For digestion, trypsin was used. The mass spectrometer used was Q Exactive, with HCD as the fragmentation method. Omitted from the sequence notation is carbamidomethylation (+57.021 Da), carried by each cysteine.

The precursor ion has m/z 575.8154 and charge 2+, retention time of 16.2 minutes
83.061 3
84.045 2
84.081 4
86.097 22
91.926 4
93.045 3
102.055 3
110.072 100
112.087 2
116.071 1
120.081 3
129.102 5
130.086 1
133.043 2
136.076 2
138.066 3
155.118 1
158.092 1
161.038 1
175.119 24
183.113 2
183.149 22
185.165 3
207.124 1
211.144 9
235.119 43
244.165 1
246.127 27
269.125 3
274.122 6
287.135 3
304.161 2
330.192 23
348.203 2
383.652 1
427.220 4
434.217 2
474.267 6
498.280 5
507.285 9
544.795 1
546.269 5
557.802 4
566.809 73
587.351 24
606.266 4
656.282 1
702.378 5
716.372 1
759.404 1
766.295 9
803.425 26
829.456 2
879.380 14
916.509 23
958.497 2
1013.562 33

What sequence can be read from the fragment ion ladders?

From precursor m/z 575.8154 and charge 2+, the neutral mass comes to 1149.616 Da.

Reading the y ions from the C-terminus, with water plus a proton (19.018) as the start:
y1 175.119: +156.101 = R
y2 304.161: +129.042 = E
y4 474.267: +170.106 = a gap consistent with A + V, or G + L/I
y5 587.351: +113.084 = L/I
y6 702.378: +115.027 = D
y7 803.425: +101.047 = T
y8 916.509: +113.084 = L/I
y9 1013.562: +97.053 = P
From the end of the y ladder to the whole peptide (MH+): 137.06 = H

b series, read from the N-terminus, beginning at a proton (1.007):
b2 235.119: +234.112 = a gap consistent with A + Y, or F + S, or H + P
b3 348.203: +113.084 = L/I

What the steps support is HPLTDL{170.106}ER; they leave the rest open. Any L could be I.

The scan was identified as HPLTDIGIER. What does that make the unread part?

170.106 = GI (calculated 170.106)
Whole peptide: calculated 1149.614 Da, measured 1149.616.

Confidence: 99%
Assignments:
84.045 imm. E-H2O
86.097 imm. L/I
102.055 imm. E
110.072 imm. H
112.087 imm. R-NH3
158.092 y1-NH3
175.119 y1
183.149 int. PL-CO
207.124 a2
211.144 int. PL
235.119 b2
287.135 y2-NH3
304.161 y2
330.192 b3-H2O
348.203 b3
427.220 int. PLTD
474.267 y4
498.280 y9-H2O++
507.285 y9++
546.269 b5-H2O
566.809 p-H2O++
587.351 y5
702.378 y6
716.372 b7-H2O
803.425 y7
829.456 b8-H2O
916.509 y8
958.497 b9-H2O
1013.562 y9
Apparently also in the isolation window: CILCGDCVR (2+, m/z 576.75): b2 274.122, y3 434.217, y5 606.266, y6 766.295, y7 879.380